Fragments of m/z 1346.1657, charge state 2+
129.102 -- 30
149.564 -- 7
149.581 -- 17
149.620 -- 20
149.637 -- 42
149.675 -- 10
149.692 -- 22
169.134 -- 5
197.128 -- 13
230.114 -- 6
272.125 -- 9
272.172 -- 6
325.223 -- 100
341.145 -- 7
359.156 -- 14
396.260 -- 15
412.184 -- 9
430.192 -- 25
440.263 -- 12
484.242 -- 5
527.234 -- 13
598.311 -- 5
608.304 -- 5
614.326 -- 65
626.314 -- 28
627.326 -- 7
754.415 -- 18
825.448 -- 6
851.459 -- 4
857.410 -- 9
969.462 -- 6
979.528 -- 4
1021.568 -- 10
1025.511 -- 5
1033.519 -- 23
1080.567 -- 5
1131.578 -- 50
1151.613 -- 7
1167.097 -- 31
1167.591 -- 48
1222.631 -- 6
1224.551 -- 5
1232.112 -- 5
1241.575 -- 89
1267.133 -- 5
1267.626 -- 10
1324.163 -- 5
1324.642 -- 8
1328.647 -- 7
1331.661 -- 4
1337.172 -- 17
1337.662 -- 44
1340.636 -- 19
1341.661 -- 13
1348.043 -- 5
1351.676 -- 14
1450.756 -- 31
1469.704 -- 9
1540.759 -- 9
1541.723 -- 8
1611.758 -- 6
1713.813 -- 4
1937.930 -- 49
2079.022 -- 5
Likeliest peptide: SAAEAPVKPQTAAEVPGTEQDSSPAPR
Probability correct: 0.99
Mods: none
Theoretical neutral mass: 2690.3148 Da
Error: +0.8 ppm
Bond coverage: 17 of 26
From protein: Transcription termination factor Rho (rho, B2UQ10)
Protein positions: 29-55
Protein's organism: Akkermansia muciniphila
Observed mass: 2690.317 Da
Residues the ladder does not order: S1-A2, P6-V7, P16-E19, Q20-D21, P24-A25, P26-R27
Assigned peaks:
129.102 -- 30 [unassigned]
149.564 -- 7 [unassigned]
149.581 -- 17 [unassigned]
149.620 -- 20 [unassigned]
149.637 -- 42 [unassigned]
149.675 -- 10 [unassigned]
149.692 -- 22 [unassigned]
169.134 -- 5 [PV-CO internal]
197.128 -- 13 [PV internal]
230.114 -- 6 [b3]
272.125 -- 9 [AAE internal]
272.172 -- 6 [y2]
325.223 -- 100 [PVK internal]
341.145 -- 7 [b4-H2O]
359.156 -- 14 [b4]
396.260 -- 15 [APVK internal]
412.184 -- 9 [b5-H2O]
430.192 -- 25 [b5]
440.263 -- 12 [y4]
484.242 -- 5 [unassigned]
527.234 -- 13 [unassigned]
598.311 -- 5 [unassigned]
608.304 -- 5 [b7-H2O]
614.326 -- 65 [y6]
626.314 -- 28 [b7]
627.326 -- 7 [unassigned]
754.415 -- 18 [b8]
825.448 -- 6 [unassigned]
851.459 -- 4 [b9]
857.410 -- 9 [y8]
969.462 -- 6 [y19++]
979.528 -- 4 [b10]
1021.568 -- 10 [unassigned]
1025.511 -- 5 [unassigned]
1033.519 -- 23 [y20++]
1080.567 -- 5 [b11]
1131.578 -- 50 [y22++]
1151.613 -- 7 [b12]
1167.097 -- 31 [y23++]
1167.591 -- 48 [y23++ isotope]
1222.631 -- 6 [b13]
1224.551 -- 5 [y12-NH3]
1232.112 -- 5 [unassigned]
1241.575 -- 89 [y12]
1267.133 -- 5 [y25++]
1267.626 -- 10 [y25++ isotope]
1324.163 -- 5 [unassigned]
1324.642 -- 8 [unassigned]
1328.647 -- 7 [unassigned]
1331.661 -- 4 [unassigned]
1337.172 -- 17 [parent-H2O++]
1337.662 -- 44 [parent-NH3++]
1340.636 -- 19 [y13]
1341.661 -- 13 [unassigned]
1348.043 -- 5 [unassigned]
1351.676 -- 14 [b14]
1450.756 -- 31 [b15]
1469.704 -- 9 [y14]
1540.759 -- 9 [unassigned]
1541.723 -- 8 [unassigned]
1611.758 -- 6 [y16]
1713.813 -- 4 [unassigned]
1937.930 -- 49 [y19]
2079.022 -- 5 [unassigned]

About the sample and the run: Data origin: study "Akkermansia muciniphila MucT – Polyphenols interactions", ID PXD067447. The material is from Akkermansia muciniphila ATCC BAA-835. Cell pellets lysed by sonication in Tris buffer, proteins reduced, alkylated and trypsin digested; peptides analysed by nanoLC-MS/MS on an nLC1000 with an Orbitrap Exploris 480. The sample: strain: MucT (ATCC BAA-835); material: cells; medium: basal medium; treatment: vehicle control; time: 21 h. The proteins were cleaved with trypsin. Note that the data were acquired on Orbitrap Exploris 480 with HCD fragmentation.